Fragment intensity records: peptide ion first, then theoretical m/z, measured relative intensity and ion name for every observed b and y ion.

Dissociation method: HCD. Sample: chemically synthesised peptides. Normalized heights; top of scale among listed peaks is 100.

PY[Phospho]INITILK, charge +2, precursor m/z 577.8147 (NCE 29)
147.113 78 y1
260.197 100 y2
341.090 61 b2
373.281 18 y3
454.174 65 b3
474.329 22 y4
568.217 49 b4
587.413 5 y5
681.301 72 b5
701.456 21 y6
782.348 63 b6
814.540 40 y7
895.432 35 b7
1008.517 11 b8
1057.569 25 y8

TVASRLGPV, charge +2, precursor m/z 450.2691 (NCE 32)
201.123 13 b2
215.139 5 y2
272.160 2 y3
515.294 1 b5
541.346 1 y5
628.378 12 y6
685.399 2 b7
699.415 100 y7
798.483 3 y8

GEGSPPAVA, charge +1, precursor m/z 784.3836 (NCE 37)
187.071 7 b2
189.123 5 y2
244.093 3 b3
260.160 1 y3
331.125 3 b4
357.213 27 y4
428.178 2 b5
454.266 100 y5
596.267 3 b7
695.336 2 b8

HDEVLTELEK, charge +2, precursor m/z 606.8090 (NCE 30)
147.113 50 y1
253.093 100 b2
276.155 32 y2
382.136 25 b3
389.239 32 y3
481.204 36 b4
518.282 11 y4
594.288 32 b5
619.330 21 y5
695.336 11 b6
732.414 32 y6
824.378 64 b7
831.482 21 y7
937.463 32 b8
960.525 71 y8
1066.505 25 b9
1075.552 93 y9

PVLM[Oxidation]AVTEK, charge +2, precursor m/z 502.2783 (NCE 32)
147.113 49 y1
197.128 84 b2
276.155 8 y2
310.213 14 b3
347.676 3 y6(2+)
377.203 32 y3
404.218 9 y7(2+)
457.248 11 b4
476.271 12 y4
528.285 15 b5
547.309 31 y5
627.353 10 b6
694.344 30 y6
728.401 6 b7
807.428 100 y7
857.444 9 b8
906.496 30 y8

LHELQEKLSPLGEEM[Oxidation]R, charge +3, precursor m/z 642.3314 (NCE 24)
175.119 6 y1
251.150 87 b2
380.193 28 b3
424.203 61 y7(2+)
467.719 21 y8(2+)
496.282 28 b8(2+)
539.798 57 b9(2+)
588.325 12 b10(2+)
621.336 70 b5
637.261 22 y5
644.867 14 b11(2+)
716.859 12 y12(2+)
750.345 22 y6
773.401 40 y13(2+)
802.420 7 b14(2+)
837.922 100 y14(2+)
847.398 60 y7
878.473 10 b7
906.451 9 y15(2+)
934.430 28 y8
991.557 11 b8
1047.514 9 y9
1078.589 21 b9

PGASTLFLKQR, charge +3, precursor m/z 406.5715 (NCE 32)
155.081 20 b2
175.119 33 y1
216.140 4 y3(2+)
226.119 25 b3
272.682 10 y4(2+)
303.178 37 y2
313.151 12 b4
346.216 20 y5(2+)
402.758 14 y6(2+)
414.198 13 b5
431.272 95 y3
453.282 11 y7(2+)
496.798 20 y8(2+)
527.282 8 b6
532.317 8 y9(2+)
544.357 97 y4
560.827 23 y10(2+)
691.425 100 y5
804.509 28 y6
905.557 11 y7
992.589 10 y8

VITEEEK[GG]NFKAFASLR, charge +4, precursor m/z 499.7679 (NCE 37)
175.119 29 y1
213.160 22 b2
288.203 9 y2
314.207 2 b3
375.235 34 y3
396.740 7 y7(2+)
446.272 55 y4
470.274 4 y8(2+)
472.240 1 b7(2+)
517.600 2 b12(3+)
527.296 9 y9(2+)
593.341 65 y5
648.365 23 y10(2+)
664.378 100 y6
702.362 1 b11(2+)
712.886 13 y11(2+)
775.896 3 b12(2+)
777.407 22 y12(2+)
792.473 33 y7
841.928 10 y13(2+)
892.452 7 y14(2+)
939.541 18 y8
943.473 2 b7
1053.584 22 y9
1295.722 2 y10

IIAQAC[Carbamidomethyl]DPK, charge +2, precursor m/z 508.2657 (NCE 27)
227.175 35 b2
244.166 31 y2
298.213 5 b3
359.193 2 y3
359.663 1 y6(2+)
395.182 4 y7(2+)
426.271 2 b4
451.724 3 y8(2+)
497.308 2 b5
519.223 5 y4
590.260 15 y5
718.319 13 y6
772.366 4 b7
789.356 100 y7
902.440 9 y8

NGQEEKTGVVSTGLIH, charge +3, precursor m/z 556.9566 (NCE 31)
156.077 100 y1
172.072 4 b2
269.161 12 y2
270.661 2 y5(2+)
300.130 5 b3
363.711 2 y7(2+)
382.245 1 y3
394.183 1 b7(2+)
422.693 1 b8(2+)
429.173 2 b4
439.266 10 y4
540.314 9 y5
558.215 2 b5
620.848 2 y12(2+)
627.346 27 y6
644.312 6 b13(2+)
685.370 3 y13(2+)
700.854 1 b14(2+)
726.414 12 y7
749.399 3 y14(2+)
777.910 5 y15(2+)
844.380 6 b8
882.504 4 y9
943.448 7 b9
983.552 3 y10
1042.516 1 b10

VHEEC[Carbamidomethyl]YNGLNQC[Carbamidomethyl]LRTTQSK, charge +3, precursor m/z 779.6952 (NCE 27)
147.113 7 y1
234.145 14 y2
237.135 73 b2
362.203 3 y3
366.177 25 b3
463.251 3 y4
561.290 2 y9(2+)
618.312 7 y10(2+)
655.250 4 b5
674.854 3 y11(2+)
703.364 11 y12(2+)
720.400 5 y6
760.386 11 y13(2+)
818.314 4 b6
841.918 11 y14(2+)
887.393 4 b14(2+)
921.933 17 y15(2+)
932.357 4 b7
986.454 36 y16(2+)
989.378 8 b8
993.515 4 y8
1050.975 100 y17(2+)
1052.470 5 b17(2+)
1095.986 3 b18(2+)
1102.462 3 b9
1119.505 3 y18(2+)
1121.573 4 y9
1235.616 8 y10
1405.722 3 y12